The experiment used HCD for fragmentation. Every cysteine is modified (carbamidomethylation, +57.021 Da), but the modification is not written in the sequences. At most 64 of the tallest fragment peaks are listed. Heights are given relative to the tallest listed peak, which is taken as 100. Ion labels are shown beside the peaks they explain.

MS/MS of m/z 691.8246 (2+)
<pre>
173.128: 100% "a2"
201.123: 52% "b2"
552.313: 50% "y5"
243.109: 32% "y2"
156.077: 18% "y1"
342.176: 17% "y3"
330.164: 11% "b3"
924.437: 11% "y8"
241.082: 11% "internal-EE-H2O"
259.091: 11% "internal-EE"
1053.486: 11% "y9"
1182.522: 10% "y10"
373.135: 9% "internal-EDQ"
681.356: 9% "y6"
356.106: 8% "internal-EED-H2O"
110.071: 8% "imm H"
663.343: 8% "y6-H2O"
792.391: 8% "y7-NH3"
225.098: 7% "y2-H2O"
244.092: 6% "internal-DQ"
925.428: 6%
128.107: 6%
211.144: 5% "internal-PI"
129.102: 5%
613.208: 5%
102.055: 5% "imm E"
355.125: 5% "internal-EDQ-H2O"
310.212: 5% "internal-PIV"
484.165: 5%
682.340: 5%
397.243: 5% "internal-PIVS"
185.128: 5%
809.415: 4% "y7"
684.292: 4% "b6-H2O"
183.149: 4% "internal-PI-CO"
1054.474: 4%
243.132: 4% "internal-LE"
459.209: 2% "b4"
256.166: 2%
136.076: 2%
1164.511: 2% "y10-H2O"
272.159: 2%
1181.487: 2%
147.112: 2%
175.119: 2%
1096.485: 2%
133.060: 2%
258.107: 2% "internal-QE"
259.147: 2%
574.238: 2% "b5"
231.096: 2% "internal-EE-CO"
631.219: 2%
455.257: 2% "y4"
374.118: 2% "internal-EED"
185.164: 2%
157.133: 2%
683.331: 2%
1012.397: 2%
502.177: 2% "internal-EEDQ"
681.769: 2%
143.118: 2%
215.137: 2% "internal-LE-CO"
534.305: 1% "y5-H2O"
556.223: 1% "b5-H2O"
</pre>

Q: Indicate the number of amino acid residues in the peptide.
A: Length: 12 residues.

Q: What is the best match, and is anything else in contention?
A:
  SLEEDQEPIVSH	confident

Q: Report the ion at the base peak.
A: The m/z 173.128 peak is a2, meaning the first 2 residues (SL), charge 1+, minus CO.

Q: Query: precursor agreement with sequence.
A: m/z calculated: 691.8253. Resulting error: -1.1 ppm.

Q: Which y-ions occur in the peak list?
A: y1, y2, y3, y4, y5, y6, y7, y8, y9 and y10.

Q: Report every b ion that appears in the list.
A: b2, b3, b4 and b5.